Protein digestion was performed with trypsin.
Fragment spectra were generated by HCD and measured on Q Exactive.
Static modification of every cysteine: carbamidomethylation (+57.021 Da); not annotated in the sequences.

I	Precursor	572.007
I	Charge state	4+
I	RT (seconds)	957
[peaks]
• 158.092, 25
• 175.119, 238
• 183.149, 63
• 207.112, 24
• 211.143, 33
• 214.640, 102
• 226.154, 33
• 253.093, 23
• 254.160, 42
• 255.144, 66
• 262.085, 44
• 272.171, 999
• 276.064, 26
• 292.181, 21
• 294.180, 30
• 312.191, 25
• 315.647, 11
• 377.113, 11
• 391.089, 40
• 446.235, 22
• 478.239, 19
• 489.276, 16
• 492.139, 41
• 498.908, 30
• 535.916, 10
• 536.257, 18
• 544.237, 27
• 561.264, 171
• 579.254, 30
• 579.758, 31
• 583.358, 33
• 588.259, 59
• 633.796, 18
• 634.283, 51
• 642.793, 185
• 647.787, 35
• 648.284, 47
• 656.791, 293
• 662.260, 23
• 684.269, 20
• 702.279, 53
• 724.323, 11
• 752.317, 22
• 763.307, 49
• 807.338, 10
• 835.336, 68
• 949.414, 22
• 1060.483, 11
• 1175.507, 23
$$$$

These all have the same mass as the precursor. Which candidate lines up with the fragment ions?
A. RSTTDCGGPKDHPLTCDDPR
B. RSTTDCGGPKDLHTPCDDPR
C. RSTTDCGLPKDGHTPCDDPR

RSTTDCGGPKDHPLTCDDPR, listed as A. Matched b and y fragment ions: 11 for A, 9 for B and 5 for C.

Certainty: 99%
Fragment ions: 158.092 (y1-17); 175.119 (y1); 183.149 (internal PL-28); 211.143 (internal PL); 226.154 (internal PK); 253.093 (internal DH); 254.160 (y2-18); 255.144 (y2-17); 262.085 (internal TC); 272.171 (y2); 276.064 (internal DC); 294.180 (internal PLT-18); 312.191 (internal PLT); 377.113 (internal TDC); 391.089 (internal CDD); 446.235 (b4); 478.239 (internal PKDH); 492.139 (internal TCDD); 544.237 (b5-17); 561.264 (b5); 579.254 (b11-18(2+)); 579.758 (b11-18(2+) isotope); 588.259 (b11(2+)); 647.787 (b12-18(2+)); 648.284 (b12-17(2+)); 656.791 (b12(2+)); 662.260 (y5); 702.279 (internal PLTCDD); 763.307 (y6); 807.338 (a8); 835.336 (b8); 1060.483 (b10); 1175.507 (b11)